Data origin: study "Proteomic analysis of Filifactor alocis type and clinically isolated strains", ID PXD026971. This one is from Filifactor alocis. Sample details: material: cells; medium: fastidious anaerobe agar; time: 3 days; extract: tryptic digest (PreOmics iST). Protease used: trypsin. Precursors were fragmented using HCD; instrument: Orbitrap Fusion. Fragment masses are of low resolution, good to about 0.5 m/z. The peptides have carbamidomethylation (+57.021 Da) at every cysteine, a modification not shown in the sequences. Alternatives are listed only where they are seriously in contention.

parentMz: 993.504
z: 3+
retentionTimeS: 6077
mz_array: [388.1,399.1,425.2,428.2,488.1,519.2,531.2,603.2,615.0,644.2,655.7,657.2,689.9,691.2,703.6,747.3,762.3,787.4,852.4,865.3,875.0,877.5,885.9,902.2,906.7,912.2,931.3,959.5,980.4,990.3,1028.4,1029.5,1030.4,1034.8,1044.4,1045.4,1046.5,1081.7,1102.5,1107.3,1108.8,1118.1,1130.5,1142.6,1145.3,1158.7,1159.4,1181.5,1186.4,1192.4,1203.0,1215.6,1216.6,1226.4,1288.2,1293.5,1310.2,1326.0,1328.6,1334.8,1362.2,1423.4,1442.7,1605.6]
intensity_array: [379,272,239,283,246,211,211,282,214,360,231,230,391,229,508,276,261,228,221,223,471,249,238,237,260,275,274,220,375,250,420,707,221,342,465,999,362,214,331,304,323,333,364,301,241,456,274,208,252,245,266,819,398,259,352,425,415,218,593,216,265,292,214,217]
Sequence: SGAVISM[Oxidation]PGM[Oxidation]MDTILNLGLNDETVVGLAK
Posterior probability: 0.40
Next best: SGAVISM[Oxidation]PGMM[Oxidation]DTILNLGLNDETVVGLAK 0.35; SGAVISMPGM[Oxidation]M[Oxidation]DTILNLGLNDETVVGLAK 0.15
From protein: Pyruvate, phosphate dikinase (ppdK, D6GPQ7)
Residues: 93-121
Observed mass: 2977.490 Da
Identified fragments for the leading candidate: {"y10": 1045.4, "y12": 1215.6, "y13": 1328.6, "y10-NH3": 1028.4, "y12 iso1": 1216.6, "y4": 388.1, "y10 iso1": 1046.5, "b7-H2O": 644.2, "b14": 1423.4, "b5": 428.2, "y22++": 1159.4, "y9": 931.3, "y17++": 885.9, "y14": 1442.7}